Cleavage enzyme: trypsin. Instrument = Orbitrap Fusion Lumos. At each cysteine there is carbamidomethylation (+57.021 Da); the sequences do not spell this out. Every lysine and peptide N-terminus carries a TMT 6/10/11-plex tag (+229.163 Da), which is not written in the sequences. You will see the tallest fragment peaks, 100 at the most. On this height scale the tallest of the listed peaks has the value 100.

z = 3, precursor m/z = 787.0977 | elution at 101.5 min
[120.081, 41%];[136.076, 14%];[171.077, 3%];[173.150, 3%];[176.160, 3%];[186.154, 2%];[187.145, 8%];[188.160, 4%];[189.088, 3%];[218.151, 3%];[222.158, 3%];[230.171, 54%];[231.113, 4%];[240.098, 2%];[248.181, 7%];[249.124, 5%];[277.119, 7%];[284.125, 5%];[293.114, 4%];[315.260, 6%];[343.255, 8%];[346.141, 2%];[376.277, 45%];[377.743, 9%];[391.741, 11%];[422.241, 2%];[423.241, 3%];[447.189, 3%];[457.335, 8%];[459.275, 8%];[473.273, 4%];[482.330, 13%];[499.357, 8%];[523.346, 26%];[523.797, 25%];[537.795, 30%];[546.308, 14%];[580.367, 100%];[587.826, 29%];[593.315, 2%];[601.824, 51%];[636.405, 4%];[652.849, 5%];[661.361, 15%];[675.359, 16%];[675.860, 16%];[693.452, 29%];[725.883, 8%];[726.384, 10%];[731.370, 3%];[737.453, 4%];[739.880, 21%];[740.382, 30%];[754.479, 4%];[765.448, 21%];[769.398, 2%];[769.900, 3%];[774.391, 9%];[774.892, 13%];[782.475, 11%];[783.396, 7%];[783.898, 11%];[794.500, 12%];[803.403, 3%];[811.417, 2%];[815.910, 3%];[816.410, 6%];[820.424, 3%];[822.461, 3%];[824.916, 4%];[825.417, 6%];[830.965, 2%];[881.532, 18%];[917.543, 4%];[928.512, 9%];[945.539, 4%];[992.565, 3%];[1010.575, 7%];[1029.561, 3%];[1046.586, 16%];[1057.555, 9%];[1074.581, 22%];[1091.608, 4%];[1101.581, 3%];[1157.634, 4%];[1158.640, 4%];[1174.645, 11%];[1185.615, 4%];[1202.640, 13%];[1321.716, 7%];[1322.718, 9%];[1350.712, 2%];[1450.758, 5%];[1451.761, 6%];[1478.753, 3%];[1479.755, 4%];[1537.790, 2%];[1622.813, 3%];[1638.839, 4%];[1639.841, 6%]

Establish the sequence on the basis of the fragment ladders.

The precursor ion at m/z 787.0977 carries charge 3+, so its neutral mass is 2358.271 Da.

The y-ion series, read from the C-terminus, with a start of 19.018 (water plus a proton):
y1 376.277: +357.259 = K(+229.16)
y2 523.346: +147.069 = F
y3 580.367: +57.021 = G
y4 693.452: +113.085 = L/I
y5 794.500: +101.048 = T
y6 881.532: +87.032 = S
y7 1010.575: +129.043 = E
The last y ion falls 1348.70 short of MH+, which corresponds to a gap of unknown composition

b series read N-terminus first; origin at a proton (1.007):
b1 343.255: +342.248 = L/I with the terminal +229.16
b2 499.357: +156.102 = R
b ion 782.475: +283.118 = tentatively P + W, order unknown
b ion 945.539: +163.064 = Y
b ion 1074.581: +129.042 = E
b ion 1202.640: +128.059 = Q
b ion 1478.753: +276.113 = tentatively E + F, order unknown

b 1202.640 plus y 1010.575 differs from the neutral mass plus two protons by 147.07 = F

Reading, N- to C-terminus: LR[283.118 Da]YEQFESTLGFK (unresolved stretches are given as masses). L is written for L/I.

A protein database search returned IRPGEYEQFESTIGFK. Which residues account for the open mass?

- PGE: calculated 283.117, observed 283.118
The peptide's calculated mass is 2358.263 Da.

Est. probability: 99%
Ions assigned:
120.081	immonium F
136.076	immonium Y
171.077	internal ST-H2O
189.088	internal ST
230.171	intact tag
249.124	internal FE-CO
277.119	internal FE
284.125	internal PGE
293.114	internal EY
315.260	a1
343.255	b1
376.277	y1
391.741	b5 2+
447.189	internal PGEY
473.273	b6 2+
482.330	b2-NH3
499.357	b2
523.346	y2
537.795	b7 2+
580.367	y3
593.315	b8-NH3 2+
601.824	b8 2+
636.405	b4-NH3
675.359	b9 2+
675.860	b9 2+ 13C
693.452	y4
731.370	b10-NH3 2+
739.880	b10 2+
740.382	b10 2+ 13C
754.479	a5
765.448	b5-NH3
774.391	b11-H2O 2+
774.892	b11-H2O 2+ 13C
782.475	b5
783.396	b11 2+
783.898	b11 2+ 13C
794.500	y5
824.916	b12-H2O 2+
825.417	b12-H2O 2+ 13C
881.532	y6
917.543	a6
928.512	b6-NH3
945.539	b6
992.565	y7-H2O
1010.575	y7
1046.586	a7
1057.555	b7-NH3
1074.581	b7
1174.645	a8
1185.615	b8-NH3
1202.640	b8
1450.758	a10
1451.761	a10 13C
1478.753	b10
1479.755	b10 13C